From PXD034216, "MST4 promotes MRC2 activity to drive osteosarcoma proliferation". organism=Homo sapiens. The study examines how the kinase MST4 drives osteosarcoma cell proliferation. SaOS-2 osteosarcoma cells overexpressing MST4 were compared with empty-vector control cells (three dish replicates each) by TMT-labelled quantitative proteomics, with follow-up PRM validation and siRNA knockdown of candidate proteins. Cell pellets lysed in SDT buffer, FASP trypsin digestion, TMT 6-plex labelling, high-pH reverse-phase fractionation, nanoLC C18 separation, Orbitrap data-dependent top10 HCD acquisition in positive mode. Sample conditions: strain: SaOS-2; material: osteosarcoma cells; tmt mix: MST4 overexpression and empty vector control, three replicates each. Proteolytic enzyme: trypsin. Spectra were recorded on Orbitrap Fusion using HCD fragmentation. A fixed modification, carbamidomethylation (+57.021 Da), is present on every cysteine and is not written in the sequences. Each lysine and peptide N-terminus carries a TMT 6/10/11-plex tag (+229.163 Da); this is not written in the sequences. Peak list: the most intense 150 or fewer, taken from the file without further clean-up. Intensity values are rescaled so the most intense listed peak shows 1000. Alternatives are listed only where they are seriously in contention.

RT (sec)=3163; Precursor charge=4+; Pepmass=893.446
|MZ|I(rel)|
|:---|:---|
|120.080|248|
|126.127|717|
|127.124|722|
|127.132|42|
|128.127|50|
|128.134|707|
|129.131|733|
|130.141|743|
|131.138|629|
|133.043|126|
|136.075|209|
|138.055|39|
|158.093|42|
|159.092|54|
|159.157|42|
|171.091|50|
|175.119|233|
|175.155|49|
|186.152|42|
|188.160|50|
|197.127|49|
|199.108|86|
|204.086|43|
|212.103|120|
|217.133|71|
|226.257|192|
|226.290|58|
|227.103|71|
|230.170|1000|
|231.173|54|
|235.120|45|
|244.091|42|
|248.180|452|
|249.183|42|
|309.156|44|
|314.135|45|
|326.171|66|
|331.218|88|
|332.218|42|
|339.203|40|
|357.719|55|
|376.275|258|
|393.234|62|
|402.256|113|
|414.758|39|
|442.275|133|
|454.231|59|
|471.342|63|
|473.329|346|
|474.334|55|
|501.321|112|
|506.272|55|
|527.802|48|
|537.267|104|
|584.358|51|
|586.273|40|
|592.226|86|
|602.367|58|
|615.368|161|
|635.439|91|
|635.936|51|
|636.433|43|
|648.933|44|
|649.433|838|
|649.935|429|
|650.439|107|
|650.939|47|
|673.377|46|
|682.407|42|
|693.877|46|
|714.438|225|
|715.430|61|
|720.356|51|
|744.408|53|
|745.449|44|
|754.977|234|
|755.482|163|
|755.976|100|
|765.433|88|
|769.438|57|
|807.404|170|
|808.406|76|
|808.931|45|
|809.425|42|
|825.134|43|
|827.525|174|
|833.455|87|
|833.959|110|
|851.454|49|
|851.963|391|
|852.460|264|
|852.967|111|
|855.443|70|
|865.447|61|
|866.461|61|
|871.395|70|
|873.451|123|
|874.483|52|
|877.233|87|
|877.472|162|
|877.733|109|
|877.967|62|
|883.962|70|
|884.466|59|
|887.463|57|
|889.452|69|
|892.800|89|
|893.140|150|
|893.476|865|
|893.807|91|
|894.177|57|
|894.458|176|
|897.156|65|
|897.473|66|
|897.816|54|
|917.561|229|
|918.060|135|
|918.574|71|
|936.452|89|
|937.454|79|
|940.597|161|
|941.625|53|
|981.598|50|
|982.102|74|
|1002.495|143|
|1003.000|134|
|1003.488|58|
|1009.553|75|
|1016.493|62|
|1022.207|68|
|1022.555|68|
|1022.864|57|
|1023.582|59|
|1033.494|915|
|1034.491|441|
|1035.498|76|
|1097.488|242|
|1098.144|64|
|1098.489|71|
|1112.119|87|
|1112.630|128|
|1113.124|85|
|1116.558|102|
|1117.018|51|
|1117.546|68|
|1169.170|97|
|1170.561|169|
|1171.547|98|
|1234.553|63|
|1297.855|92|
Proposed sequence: YLYADSSKTEEEELDESNPFYEPK
Match confidence: 99%
Not ruled out: none
PTMs: only the fixed ones
Molecular formula: C152[13C]12H243N30[15N]3O55
Theoretical neutral mass: 3569.7546 Da
Bonds covered: 12 of 23
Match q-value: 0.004
Protein match: EH domain-binding protein 1 (EHBP1, Q8NDI1)
Position in protein: 353-376
Neutral mass: 3569.755 Da
Stretches of unproven order: L2-D5, S6-T9, L14-D15, E16-N18, P19-F20
Fragment assignments:
* 120.080 = Imm-F
* 126.127 = reporter
* 127.124 = reporter
* 127.132 = reporter
* 128.127 = reporter
* 128.134 = reporter
* 129.131 = reporter
* 130.141 = reporter
* 131.138 = reporter
* 136.075 = Imm-Y
* 230.170 = tag ion
* 231.173 = tag ion iso1
* 376.275 = y1
* 393.234 = b1
* 473.329 = y2
* 474.334 = y2 iso1
* 584.358 = y3-H2O
* 602.367 = y3
* 744.408 = b9++
* 765.433 = y4
* 808.931 = b10++
* 855.443 = b5
* 873.451 = b11++
* 1002.495 = b13++
* 1003.000 = b13++ iso1
* 1009.553 = y6
* 1116.558 = b15++